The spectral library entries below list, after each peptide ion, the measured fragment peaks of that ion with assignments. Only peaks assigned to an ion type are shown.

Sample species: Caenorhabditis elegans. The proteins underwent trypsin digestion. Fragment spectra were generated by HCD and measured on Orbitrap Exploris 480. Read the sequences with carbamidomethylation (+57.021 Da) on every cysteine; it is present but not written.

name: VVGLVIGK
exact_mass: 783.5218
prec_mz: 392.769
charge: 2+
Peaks
129.102 5.7 "y1-H2O"
130.085 1.7 "y1-NH3"
143.117 3.0 "int. GL-CO"
147.112 5.4 "y1"
171.112 7.1 "int. GL"
171.148 100.0 "a2"
185.164 2.8 "int. LV-CO"
186.122 2.9 "y2-H2O"
199.143 18.9 "b2"
204.133 22.0 "y2"
213.158 3.5 "int. LV"
256.164 5.1 "b3"
270.179 33.4 "int. VGL"
299.207 2.1 "y3-H2O"
317.216 32.4 "y3"
343.232 1.6 "y7^2+"
369.246 3.9 "b4"
383.263 4.0 "int. GLVI"
416.284 9.2 "y4"
529.367 2.7 "y5"
586.388 64.9 "y6"
685.457 20.2 "y7"
Estimated probability: 99%

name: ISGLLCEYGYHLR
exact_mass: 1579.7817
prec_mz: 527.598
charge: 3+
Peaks
133.042 20.1 "Imm-C(cam)"
136.075 83.1 "Imm-Y"
173.127 67.7 "a2"
175.118 66.8 "y1"
183.111 13.7 "b2-H2O"
201.122 47.3 "b2"
240.132 20.1 "b3-H2O"
258.144 61.8 "b3"
288.202 24.7 "y2"
343.231 18.1 "a4"
371.230 17.7 "b4"
425.258 19.8 "y3"
521.605 20.3 "parent-H2O^3+"
521.942 23.5 "parent-H2O^3+ iso1"
549.241 46.6 "y8^2+"
605.783 21.6 "y9^2+"
645.345 70.7 "y5"
808.403 76.9 "y6"
937.444 61.2 "y7"
1097.470 100.0 "y8"
1210.568 36.7 "y9"
Estimated probability: 90%

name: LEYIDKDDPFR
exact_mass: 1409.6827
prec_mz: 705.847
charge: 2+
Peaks
136.075 34.1 "Imm-Y"
175.118 17.1 "y1"
215.138 26.8 "a2"
243.133 52.9 "b2"
249.159 13.0 "int. YI-CO"
265.115 3.2 "int. EY-CO"
275.103 2.3 "int. EY-H2O"
277.154 4.9 "int. YI"
293.110 3.1 "int. EY"
389.198 2.5 "y6^2+"
392.179 6.0 "int. YID"
402.213 4.6 "y3-NH3"
406.195 29.9 "b3"
419.238 100.0 "y3"
446.711 5.7 "y7^2+"
474.183 4.4 "int. DKDD"
503.251 9.0 "y8^2+"
534.259 13.1 "y4"
584.782 33.2 "y9^2+"
634.306 3.3 "b5"
640.299 9.1 "y10-H2O^2+"
640.791 2.6 "y10-NH3^2+"
696.845 5.6 "parent-H2O^2+"
697.329 2.4 "parent-NH3^2+"
777.384 25.1 "y6"
877.420 4.2 "b7"
892.409 58.2 "y7"
992.451 24.2 "b8"
1005.493 19.9 "y8"
1168.556 28.9 "y9"
Estimated probability: 99%